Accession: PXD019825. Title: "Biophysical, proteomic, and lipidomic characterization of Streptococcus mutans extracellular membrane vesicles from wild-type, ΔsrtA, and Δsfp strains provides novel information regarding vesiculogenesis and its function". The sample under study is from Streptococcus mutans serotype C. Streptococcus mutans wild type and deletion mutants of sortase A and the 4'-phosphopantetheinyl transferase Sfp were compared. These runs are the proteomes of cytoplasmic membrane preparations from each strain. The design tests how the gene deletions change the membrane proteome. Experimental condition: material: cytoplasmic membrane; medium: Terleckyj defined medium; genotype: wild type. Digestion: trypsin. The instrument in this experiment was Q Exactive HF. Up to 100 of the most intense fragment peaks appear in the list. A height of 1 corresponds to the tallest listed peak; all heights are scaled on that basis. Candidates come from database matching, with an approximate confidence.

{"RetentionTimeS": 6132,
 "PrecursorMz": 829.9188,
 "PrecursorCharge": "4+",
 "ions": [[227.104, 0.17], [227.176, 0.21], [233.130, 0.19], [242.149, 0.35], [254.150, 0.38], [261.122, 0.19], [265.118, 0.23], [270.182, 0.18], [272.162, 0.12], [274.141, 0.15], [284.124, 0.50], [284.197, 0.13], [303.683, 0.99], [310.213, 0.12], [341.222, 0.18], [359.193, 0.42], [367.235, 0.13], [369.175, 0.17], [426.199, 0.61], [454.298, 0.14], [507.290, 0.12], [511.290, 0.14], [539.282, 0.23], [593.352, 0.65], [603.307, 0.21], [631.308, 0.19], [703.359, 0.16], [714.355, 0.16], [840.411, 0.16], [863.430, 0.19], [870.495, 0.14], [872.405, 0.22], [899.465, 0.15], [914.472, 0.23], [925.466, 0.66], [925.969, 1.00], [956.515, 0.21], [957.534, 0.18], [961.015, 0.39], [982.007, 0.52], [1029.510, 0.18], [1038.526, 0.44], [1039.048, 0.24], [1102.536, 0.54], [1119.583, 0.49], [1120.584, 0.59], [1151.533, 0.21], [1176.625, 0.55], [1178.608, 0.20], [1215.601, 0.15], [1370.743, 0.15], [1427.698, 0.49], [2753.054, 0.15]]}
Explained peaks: 227.176 (b2), 359.193 (y3), 603.307 (b5), 703.359 (y6), 714.355 (y13^2+), 863.430 (b7), 899.465 (y16^2+), 1029.510 (y18^2+), 1427.698 (y13)
Proposed peptide: ILFNDIM[+15.9949]PADLPYLQEPNNANLTDKTPDK
Confidence: probable
Intensity explained: 14%; Bonds covered: 8 of 28; Taxon: Streptococcus mutans